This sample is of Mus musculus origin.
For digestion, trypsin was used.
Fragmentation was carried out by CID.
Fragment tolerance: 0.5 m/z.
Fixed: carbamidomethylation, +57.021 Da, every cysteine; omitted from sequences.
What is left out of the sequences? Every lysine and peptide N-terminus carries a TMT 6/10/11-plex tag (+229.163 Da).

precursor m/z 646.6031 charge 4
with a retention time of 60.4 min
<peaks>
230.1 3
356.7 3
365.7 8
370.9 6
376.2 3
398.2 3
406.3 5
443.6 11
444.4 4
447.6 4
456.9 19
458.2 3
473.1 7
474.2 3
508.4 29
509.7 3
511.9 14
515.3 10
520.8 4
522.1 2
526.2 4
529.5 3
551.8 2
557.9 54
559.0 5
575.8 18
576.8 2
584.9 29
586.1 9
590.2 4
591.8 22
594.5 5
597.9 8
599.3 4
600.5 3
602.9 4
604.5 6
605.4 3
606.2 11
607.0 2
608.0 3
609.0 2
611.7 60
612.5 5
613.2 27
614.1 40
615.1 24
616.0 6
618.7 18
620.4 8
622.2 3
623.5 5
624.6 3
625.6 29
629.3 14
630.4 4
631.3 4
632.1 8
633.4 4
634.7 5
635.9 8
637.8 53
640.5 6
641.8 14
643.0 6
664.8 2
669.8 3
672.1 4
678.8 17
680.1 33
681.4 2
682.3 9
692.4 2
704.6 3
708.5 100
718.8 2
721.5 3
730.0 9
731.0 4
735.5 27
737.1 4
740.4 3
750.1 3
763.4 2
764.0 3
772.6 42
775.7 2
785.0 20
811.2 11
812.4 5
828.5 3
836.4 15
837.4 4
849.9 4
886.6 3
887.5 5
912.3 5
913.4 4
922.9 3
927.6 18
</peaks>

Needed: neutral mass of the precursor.
2582.383 Da, i.e. (m/z − 1.00728) × 4.

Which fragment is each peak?
y(4)++ (365.7), y(6)++ (508.4), y(7)++ or y(12)+++ (557.9), y(13)+++ (591.8), b(10)++ (678.8), y(9)++ (680.1), y(10)++ (708.5), b(11)++ (735.5), b(4) (740.4), y(11)++ (772.6), b(12)++ (785.0), y(12)++ (836.4), b(14)++ (927.6)

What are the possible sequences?
VQWPATQQGMLVERPCPK
Assignment confidence: 0.99